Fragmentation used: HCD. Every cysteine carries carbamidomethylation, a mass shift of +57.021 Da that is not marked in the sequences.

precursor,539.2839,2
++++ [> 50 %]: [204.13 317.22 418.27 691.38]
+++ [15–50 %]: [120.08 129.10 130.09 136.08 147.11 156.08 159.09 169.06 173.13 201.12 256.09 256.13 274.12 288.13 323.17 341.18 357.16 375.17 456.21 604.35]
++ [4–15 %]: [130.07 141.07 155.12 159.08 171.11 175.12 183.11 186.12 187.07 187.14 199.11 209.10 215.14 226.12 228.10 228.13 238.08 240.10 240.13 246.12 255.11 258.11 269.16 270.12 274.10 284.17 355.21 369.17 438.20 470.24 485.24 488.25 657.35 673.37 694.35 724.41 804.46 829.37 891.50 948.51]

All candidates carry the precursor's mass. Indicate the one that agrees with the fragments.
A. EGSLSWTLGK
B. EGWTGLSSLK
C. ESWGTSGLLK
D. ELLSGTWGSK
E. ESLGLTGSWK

The answer is A. Match counts for b and y ions: 11 for A, 4 for B, 2 for C, 2 for D and 3 for E.

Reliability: secure, 99%
Labelled peaks:
y1-H2O	129.10
y1-NH3	130.09
y1	147.11
a2	159.08
Imm-W	159.09
b2-H2O	169.06
internal-LG	171.11
internal-SL-CO	173.13
internal-SL-H2O	183.11
y2-H2O	186.12
b2	187.07
internal-TL-CO	187.14
internal-SL	201.12
y2	204.13
internal-TL	215.14
internal-SW-CO	246.12
b3-H2O	256.09
internal-WT-H2O	270.12
b3	274.10
internal-SW	274.12
internal-WT	288.13
y3	317.22
internal-SWT-H2O	357.16
b4-H2O	369.17
internal-SWT	375.17
y4	418.27
b5-H2O	456.21
internal-LSWT	488.25
y5	604.35
y6-H2O	673.37
y6	691.38
y7	804.46
y8	891.50
y9	948.51